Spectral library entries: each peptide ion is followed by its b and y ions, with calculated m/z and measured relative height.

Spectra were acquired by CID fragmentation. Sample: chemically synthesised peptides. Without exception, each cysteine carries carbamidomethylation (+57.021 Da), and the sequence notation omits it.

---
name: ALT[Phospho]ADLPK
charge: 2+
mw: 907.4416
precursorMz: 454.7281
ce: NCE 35
masses: [147.113, 185.128, 236.642, 244.166, 272.160, 357.250, 362.667, 366.142, 419.210, 437.180, 472.277, 543.314, 552.207, 665.291, 724.328, 762.343, 837.412]
heights: [2, 29, 1, 25, 2, 25, 1, 14, 18, 19, 17, 26, 17, 6, 100, 2, 1]
assignment: ["y1", "b2", "y4 2+", "y2", "y5 2+", "y3", "y6 2+", "b3", "y7 2+", "b4", "y4", "y5", "b5", "b6", "y6", "b7", "y7"]

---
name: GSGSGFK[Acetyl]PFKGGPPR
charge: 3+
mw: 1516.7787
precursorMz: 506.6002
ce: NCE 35
masses: [145.061, 175.119, 185.116, 202.082, 242.137, 272.172, 289.114, 346.136, 369.224, 380.685, 426.246, 428.245, 454.219, 483.267, 493.204, 513.298, 518.267, 546.777, 575.288, 586.832, 611.362, 615.343, 623.814, 658.859, 672.341, 687.370, 730.886, 907.431]
heights: [1, 2, 2, 1, 4, 4, 17, 8, 10, 1, 13, 3, 4, 76, 8, 12, 26, 12, 4, 53, 2, 63, 1, 51, 2, 100, 2, 9]
assignment: ["b2", "y1", "y3 2+", "b3", "y5 2+", "y2", "b4", "b5", "y3", "b8 2+", "y4", "y8 2+", "b9 2+", "y5", "b6", "y9 2+", "b10 2+", "b11 2+", "b12 2+", "y10 2+", "y6", "y11 2+", "b13 2+", "y12 2+", "b14 2+", "y13 2+", "y14 2+", "b9"]

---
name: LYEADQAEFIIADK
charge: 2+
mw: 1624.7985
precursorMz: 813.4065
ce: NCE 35
masses: [262.140, 277.155, 333.177, 406.197, 418.232, 446.261, 453.750, 477.234, 517.779, 559.345, 575.293, 592.261, 610.812, 675.333, 706.413, 720.320, 756.864, 791.357, 835.456, 906.493, 920.400, 1034.552, 1067.468, 1149.579, 1180.552, 1220.616, 1293.636, 1349.658, 1364.673, 1479.700]
heights: [16, 32, 60, 26, 2, 78, 5, 20, 5, 33, 7, 28, 5, 34, 68, 45, 55, 58, 73, 91, 23, 51, 17, 100, 55, 98, 52, 79, 16, 14]
assignment: ["y2", "b2", "y3", "b3", "y7 2+", "y4", "y8 2+", "b4", "y9 2+", "y5", "y10 2+", "b5", "y11 2+", "y12 2+", "y6", "b6", "y13 2+", "b7", "y7", "y8", "b8", "y9", "b9", "y10", "b10", "y11", "b11", "y12", "b12", "b13"]

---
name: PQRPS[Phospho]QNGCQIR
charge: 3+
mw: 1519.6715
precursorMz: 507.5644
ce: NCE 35
masses: [175.119, 226.119, 240.140, 382.220, 387.668, 416.262, 444.690, 479.272, 521.710, 570.237, 576.292, 633.314, 646.271, 648.287, 747.357]
heights: [25, 25, 25, 87, 12, 25, 37, 25, 37, 100, 25, 50, 12, 25, 25]
assignment: ["y1", "b2", "b4 2+", "b3", "b6 2+", "y3", "b7 2+", "b4", "y8 2+", "y9 2+", "y4", "y5", "b5", "y10 2+", "y6"]

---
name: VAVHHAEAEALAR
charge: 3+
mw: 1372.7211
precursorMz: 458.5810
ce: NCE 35
masses: [171.113, 175.119, 215.642, 246.156, 270.181, 272.653, 308.172, 315.682, 359.240, 372.693, 407.240, 408.212, 415.722, 430.277, 472.733, 484.251, 508.251, 544.299, 552.781, 559.320, 564.793, 600.312, 602.315, 615.336, 630.357, 637.834, 744.379, 759.400, 815.416, 830.437, 967.496]
heights: [15, 6, 4, 12, 6, 5, 9, 5, 26, 32, 8, 28, 7, 51, 20, 17, 28, 14, 22, 33, 6, 5, 100, 7, 28, 69, 6, 7, 4, 4, 7]
assignment: ["b2", "y1", "y4 2+", "y2", "b3", "b5 2+", "b6 2+", "y6 2+", "y3", "b7 2+", "b4", "b8 2+", "y8 2+", "y4", "b9 2+", "y9 2+", "b10 2+", "b5", "y10 2+", "y5", "b11 2+", "b12 2+", "y11 2+", "b6", "y6", "y12 2+", "b7", "y7", "b8", "y8", "y9"]

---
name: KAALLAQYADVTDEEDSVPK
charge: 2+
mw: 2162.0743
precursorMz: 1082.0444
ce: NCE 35
masses: [343.234, 384.261, 430.266, 497.345, 523.287, 545.293, 559.764, 568.382, 572.822, 617.278, 623.346, 652.796, 674.336, 680.859, 696.440, 734.328, 745.380, 798.357, 803.378, 809.902, 833.876, 859.504, 867.415, 890.418, 910.931, 918.405, 930.541, 946.960, 960.465, 982.478, 1017.997, 1019.453, 1045.568, 1118.521, 1144.636, 1233.548, 1245.684, 1304.585, 1360.711, 1467.649, 1489.753, 1595.707, 1618.796, 1666.744, 1733.823, 1779.828, 1820.855, 1892.912, 1919.923]
heights: [3, 10, 22, 33, 4, 15, 3, 29, 3, 4, 3, 3, 19, 4, 51, 1, 3, 16, 46, 4, 3, 68, 4, 4, 6, 29, 63, 4, 3, 4, 9, 84, 67, 66, 58, 57, 25, 100, 46, 82, 14, 30, 8, 56, 34, 20, 8, 6, 96]
assignment: ["y3", "b4", "y4", "b5", "b10 2+", "y5", "y10 2+", "b6", "b11 2+", "y11 2+", "b12 2+", "y12 2+", "y6", "b13 2+", "b7", "y13 2+", "b14 2+", "y14 2+", "y7", "b15 2+", "y15 2+", "b8", "b16 2+", "y16 2+", "b17 2+", "y8", "b9", "y17 2+", "b18 2+", "y18 2+", "y19 2+", "y9", "b10", "y10", "b11", "y11", "b12", "y12", "b13", "y13", "b14", "y14", "b15", "y15", "b16", "y16", "b17", "y17", "b18"]

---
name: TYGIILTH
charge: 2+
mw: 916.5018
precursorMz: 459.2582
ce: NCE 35
masses: [156.077, 257.124, 265.118, 322.140, 327.203, 370.208, 408.734, 435.224, 483.293, 548.308, 596.377, 653.398, 661.392, 762.440]
heights: [18, 5, 32, 7, 1, 17, 7, 25, 37, 8, 6, 100, 3, 6]
assignment: ["y1", "y2", "b2", "b3", "y6 2+", "y3", "y7 2+", "b4", "y4", "b5", "y5", "y6", "b6", "b7"]

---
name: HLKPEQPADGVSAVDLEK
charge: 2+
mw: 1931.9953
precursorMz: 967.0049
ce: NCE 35
masses: [379.245, 389.239, 504.266, 586.807, 603.335, 605.341, 674.372, 715.375, 733.399, 761.404, 772.889, 777.886, 829.431, 830.452, 841.933, 860.472, 893.952, 898.475, 901.489, 917.494, 1016.516, 1032.521, 1073.537, 1103.558, 1172.606, 1200.611, 1259.638, 1328.669, 1330.675, 1429.743, 1457.712, 1544.770, 1554.765, 1657.854, 1682.859]
heights: [9, 8, 8, 3, 3, 6, 4, 8, 17, 14, 7, 4, 10, 3, 100, 3, 34, 13, 4, 73, 50, 5, 2, 1, 11, 38, 2, 4, 3, 9, 2, 13, 93, 2, 7]
assignment: ["b3", "y3", "y4", "b11 2+", "y5", "b5", "y6", "b14 2+", "b6", "y7", "b15 2+", "y15 2+", "b16 2+", "b7", "y16 2+", "y8", "b17 2+", "y17 2+", "b8", "y9", "b9", "y10", "b10", "y11", "b11", "y12", "b12", "y13", "b13", "b14", "y14", "b15", "y15", "b16", "y16"]

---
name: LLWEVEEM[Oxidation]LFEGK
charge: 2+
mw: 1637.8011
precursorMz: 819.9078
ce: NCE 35
masses: [333.177, 413.255, 480.245, 542.297, 549.263, 593.329, 613.784, 641.366, 706.824, 740.365, 763.366, 770.408, 869.407, 899.451, 998.450, 1046.486, 1097.518, 1159.570, 1226.561, 1306.639, 1412.640, 1435.681, 1492.703]
heights: [20, 7, 36, 19, 2, 17, 8, 21, 100, 18, 6, 15, 30, 10, 75, 18, 48, 43, 27, 46, 17, 47, 5]
assignment: ["y3", "b3", "y4", "b4", "y9 2+", "y5", "y10 2+", "b5", "y11 2+", "y6", "y12 2+", "b6", "y7", "b7", "y8", "b8", "y9", "b9", "y10", "b10", "y11", "b11", "b12"]

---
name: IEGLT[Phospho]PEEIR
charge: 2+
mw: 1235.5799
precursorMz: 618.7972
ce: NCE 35
masses: [175.119, 243.134, 288.203, 300.155, 322.174, 412.681, 413.239, 417.246, 469.223, 497.734, 546.288, 562.255, 594.253, 643.341, 691.306, 820.349, 824.355, 937.439, 949.391, 994.461, 1062.475, 1123.503]
heights: [2, 23, 21, 21, 3, 5, 13, 7, 11, 34, 8, 36, 18, 100, 4, 3, 41, 5, 6, 70, 4, 2]
assignment: ["y1", "b2", "y2", "b3", "y5 2+", "y6 2+", "b4", "y3", "y7 2+", "y8 2+", "y4", "y9 2+", "b5", "y5", "b6", "b7", "y6", "y7", "b8", "y8", "b9", "y9"]